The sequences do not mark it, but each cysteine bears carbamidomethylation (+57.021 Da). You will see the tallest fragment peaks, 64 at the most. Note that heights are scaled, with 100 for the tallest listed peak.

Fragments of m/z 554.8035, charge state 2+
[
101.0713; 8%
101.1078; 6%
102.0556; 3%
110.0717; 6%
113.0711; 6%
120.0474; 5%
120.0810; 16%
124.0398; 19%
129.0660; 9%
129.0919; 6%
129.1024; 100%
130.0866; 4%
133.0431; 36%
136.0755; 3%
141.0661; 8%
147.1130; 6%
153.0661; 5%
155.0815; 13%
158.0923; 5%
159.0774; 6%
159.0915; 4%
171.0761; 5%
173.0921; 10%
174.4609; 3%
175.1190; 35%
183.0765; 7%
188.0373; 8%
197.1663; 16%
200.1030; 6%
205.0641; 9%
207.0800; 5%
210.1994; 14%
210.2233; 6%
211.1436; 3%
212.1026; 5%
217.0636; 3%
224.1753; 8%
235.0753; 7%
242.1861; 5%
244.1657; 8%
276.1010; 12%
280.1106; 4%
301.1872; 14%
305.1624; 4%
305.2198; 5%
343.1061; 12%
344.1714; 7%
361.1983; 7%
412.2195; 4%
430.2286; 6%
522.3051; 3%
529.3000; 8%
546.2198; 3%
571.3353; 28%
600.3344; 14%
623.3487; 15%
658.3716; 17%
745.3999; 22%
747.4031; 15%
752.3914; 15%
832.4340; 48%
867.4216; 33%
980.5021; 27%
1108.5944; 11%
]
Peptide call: KLDETISFR
ID confidence: 0.99
Modifications: none | Chemical formula: C49H81N13O16 | Mass error: +0.0 ppm | Matched intensity: 24% | Backbone bonds with an ion: 6 of 8 | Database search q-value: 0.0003 | Protein match: Succinate dehydrogenase iron-sulfur subunit (sdhB, Q0K8G0) | Position in protein: 43-51 | Stretches of unproven order: I6-F8
Labelled peaks:
[
101.0713; 8% unknown
101.1078; 6% a1
102.0556; 3% E immonium
110.0717; 6% unknown
113.0711; 6% unknown
120.0474; 5% unknown
120.0810; 16% F immonium
124.0398; 19% unknown
129.0660; 9% unknown
129.0919; 6% unknown
129.1024; 100% unknown
130.0866; 4% unknown
133.0431; 36% unknown
136.0755; 3% unknown
141.0661; 8% unknown
147.1130; 6% unknown
153.0661; 5% unknown
155.0815; 13% unknown
158.0923; 5% y1-NH3
159.0774; 6% unknown
159.0915; 4% unknown
171.0761; 5% unknown
173.0921; 10% unknown
174.4609; 3% unknown
175.1190; 35% y1
183.0765; 7% unknown
188.0373; 8% unknown
197.1663; 16% unknown
200.1030; 6% unknown
205.0641; 9% unknown
207.0800; 5% unknown
210.1994; 14% unknown
210.2233; 6% unknown
211.1436; 3% unknown
212.1026; 5% unknown
217.0636; 3% unknown
224.1753; 8% b2-H2O
235.0753; 7% unknown
242.1861; 5% b2
244.1657; 8% unknown
276.1010; 12% unknown
280.1106; 4% unknown
301.1872; 14% unknown
305.1624; 4% y2-NH3
305.2198; 5% unknown
343.1061; 12% unknown
344.1714; 7% unknown
361.1983; 7% unknown
412.2195; 4% unknown
430.2286; 6% unknown
522.3051; 3% y4
529.3000; 8% unknown
546.2198; 3% unknown
571.3353; 28% unknown
600.3344; 14% unknown
623.3487; 15% y5
658.3716; 17% unknown
745.3999; 22% unknown
747.4031; 15% unknown
752.3914; 15% y6
832.4340; 48% unknown
867.4216; 33% y7
980.5021; 27% y8
1108.5944; 11% precursor
]

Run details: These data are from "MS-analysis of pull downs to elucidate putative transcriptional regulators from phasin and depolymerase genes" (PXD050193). The sample analysed here came from Cupriavidus necator H16. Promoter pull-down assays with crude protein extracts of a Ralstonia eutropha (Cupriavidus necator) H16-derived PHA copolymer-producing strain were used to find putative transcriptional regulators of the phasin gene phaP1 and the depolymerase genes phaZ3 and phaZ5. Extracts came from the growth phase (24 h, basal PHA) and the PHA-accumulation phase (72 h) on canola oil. Peptides were produced with trypsin as the protease. Analysis was carried out on Q Exactive HF. Charge deconvolution was applied to those fragments whose charge was readable.